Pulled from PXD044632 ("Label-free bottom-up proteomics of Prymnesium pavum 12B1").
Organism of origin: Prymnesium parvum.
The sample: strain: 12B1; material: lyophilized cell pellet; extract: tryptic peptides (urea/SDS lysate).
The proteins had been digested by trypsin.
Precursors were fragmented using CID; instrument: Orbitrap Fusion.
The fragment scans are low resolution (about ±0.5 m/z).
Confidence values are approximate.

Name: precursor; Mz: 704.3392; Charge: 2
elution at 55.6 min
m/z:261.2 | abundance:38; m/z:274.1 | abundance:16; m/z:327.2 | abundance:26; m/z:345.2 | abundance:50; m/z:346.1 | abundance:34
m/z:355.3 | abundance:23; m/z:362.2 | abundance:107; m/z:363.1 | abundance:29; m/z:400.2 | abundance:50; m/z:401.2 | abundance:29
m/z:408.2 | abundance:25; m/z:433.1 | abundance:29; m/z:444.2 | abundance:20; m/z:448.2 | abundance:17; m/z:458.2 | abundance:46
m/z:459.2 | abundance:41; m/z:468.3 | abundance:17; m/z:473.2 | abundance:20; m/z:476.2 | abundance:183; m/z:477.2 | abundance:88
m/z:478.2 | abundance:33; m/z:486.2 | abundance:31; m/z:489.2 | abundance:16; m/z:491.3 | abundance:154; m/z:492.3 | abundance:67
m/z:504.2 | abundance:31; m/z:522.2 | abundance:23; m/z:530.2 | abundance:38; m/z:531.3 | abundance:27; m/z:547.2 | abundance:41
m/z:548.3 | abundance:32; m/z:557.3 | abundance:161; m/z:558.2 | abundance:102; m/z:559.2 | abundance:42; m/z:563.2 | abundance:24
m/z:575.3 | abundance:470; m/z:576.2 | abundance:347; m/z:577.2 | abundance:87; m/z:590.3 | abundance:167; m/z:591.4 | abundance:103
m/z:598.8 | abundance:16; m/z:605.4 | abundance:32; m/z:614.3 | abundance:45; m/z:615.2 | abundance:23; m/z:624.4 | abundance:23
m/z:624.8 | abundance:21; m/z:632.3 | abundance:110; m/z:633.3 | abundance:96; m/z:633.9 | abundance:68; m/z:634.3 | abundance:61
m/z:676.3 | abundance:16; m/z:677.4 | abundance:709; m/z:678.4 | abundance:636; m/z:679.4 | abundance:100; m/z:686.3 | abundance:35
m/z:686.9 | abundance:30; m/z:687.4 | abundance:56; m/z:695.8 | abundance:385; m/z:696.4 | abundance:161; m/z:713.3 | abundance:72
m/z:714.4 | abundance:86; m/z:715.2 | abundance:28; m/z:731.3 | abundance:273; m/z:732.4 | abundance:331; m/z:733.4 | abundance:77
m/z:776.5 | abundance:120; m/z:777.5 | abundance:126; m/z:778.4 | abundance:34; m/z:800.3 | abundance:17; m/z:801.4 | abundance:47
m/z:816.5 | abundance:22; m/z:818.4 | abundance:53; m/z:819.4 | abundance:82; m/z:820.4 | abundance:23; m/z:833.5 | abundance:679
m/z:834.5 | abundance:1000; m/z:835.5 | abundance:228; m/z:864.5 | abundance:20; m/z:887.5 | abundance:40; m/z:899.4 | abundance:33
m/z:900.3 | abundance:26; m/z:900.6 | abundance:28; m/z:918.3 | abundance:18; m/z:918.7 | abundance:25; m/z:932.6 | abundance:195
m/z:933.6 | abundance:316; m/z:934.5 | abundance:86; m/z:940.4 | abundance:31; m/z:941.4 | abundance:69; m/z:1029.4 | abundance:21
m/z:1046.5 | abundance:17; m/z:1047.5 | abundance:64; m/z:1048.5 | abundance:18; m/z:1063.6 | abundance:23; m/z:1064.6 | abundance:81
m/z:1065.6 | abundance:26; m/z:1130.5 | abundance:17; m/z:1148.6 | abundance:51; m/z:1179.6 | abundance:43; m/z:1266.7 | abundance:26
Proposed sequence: AASDMVGVSVETGGK [99%]
Mods: none; Formula: C57H98N16O23S; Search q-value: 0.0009; Observed mass: 1406.664 Da; Cleavage: one end was not made by the enzyme; Residues whose order the peaks leave open: A1-D4, G13-K15
Peak assignments: y_3 (261.2), b_4-H2O (327.2), y_4 (362.2), y_4 13C (363.1), b_5-H2O (458.2), b_5 (476.2), y_5 (491.3), y_5 13C (492.3), a_6 (547.2), b_6-H2O (557.3), b_6 (575.3), y_6 (590.3), b_7-H2O (614.3), b_7-H2O 13C (615.2), b_7 (632.3), y_7 (677.4), b_8-H2O (713.3), b_8 (731.3), y_8 (776.5), y_9-NH3 (816.5), b_9 (818.4), y_9 (833.5), b_10-H2O (899.4), y_10 (932.6), y_11 (1063.6)